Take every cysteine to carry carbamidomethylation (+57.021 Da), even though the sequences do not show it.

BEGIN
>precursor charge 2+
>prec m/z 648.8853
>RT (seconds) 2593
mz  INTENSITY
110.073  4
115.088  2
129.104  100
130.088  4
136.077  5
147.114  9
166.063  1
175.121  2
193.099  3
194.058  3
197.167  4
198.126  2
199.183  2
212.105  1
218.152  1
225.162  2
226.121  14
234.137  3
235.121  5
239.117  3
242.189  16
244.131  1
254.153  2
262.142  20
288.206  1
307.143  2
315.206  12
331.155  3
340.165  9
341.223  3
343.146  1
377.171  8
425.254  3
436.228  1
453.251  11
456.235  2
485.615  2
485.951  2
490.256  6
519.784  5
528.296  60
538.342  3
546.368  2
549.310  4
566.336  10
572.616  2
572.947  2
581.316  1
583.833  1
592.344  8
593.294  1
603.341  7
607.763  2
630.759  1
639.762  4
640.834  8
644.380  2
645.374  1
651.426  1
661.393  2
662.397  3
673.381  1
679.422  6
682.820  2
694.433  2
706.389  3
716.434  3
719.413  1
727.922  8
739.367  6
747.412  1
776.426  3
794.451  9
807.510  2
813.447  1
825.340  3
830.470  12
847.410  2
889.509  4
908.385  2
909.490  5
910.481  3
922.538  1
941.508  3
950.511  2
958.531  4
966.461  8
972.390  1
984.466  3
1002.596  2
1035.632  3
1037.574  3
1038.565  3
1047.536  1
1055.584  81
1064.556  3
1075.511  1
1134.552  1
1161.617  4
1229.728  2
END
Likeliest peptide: LKPQNLLIDDK
Estimated probability: 99%
Modifications: none; Molecular formula: C58H101N15O18; Bond coverage: 9 of 10; From protein: Cyclin-dependent kinase 1 (CDK1, P06493); Species: Homo sapiens; Precursor neutral mass: 1295.756 Da
Marked peaks: y1-18 at 129.104 | y1-17 at 130.088 | y1 at 147.114 | int(PQ-28) at 198.126 | b2-17 at 225.162 | int(PQ) at 226.121 | b2 at 242.189 | y2-18 at 244.131 | y2 at 262.142 | int(PQN) at 340.165 | int(NLL) at 341.223 | y3 at 377.171 | int(PQNL) at 453.251 | y4 at 490.256 | y9-17^2+ at 519.784 | y9^2+ at 528.296 | int(PQNLL) at 566.336 | y10-17^2+ at 583.833 | y10^2+ at 592.344 | y5 at 603.341 | int(PQNLLI) at 679.422 | b6 at 694.433 | b7 at 807.510 | y7-17 at 813.447 | y7 at 830.470 | y8-17 at 941.508 | y8 at 958.531 | b9 at 1035.632 | y9-18 at 1037.574 | y9-17 at 1038.565 | y9 at 1055.584

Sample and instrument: Sampled organism(s): Homo sapiens. Fragmentation was carried out by HCD.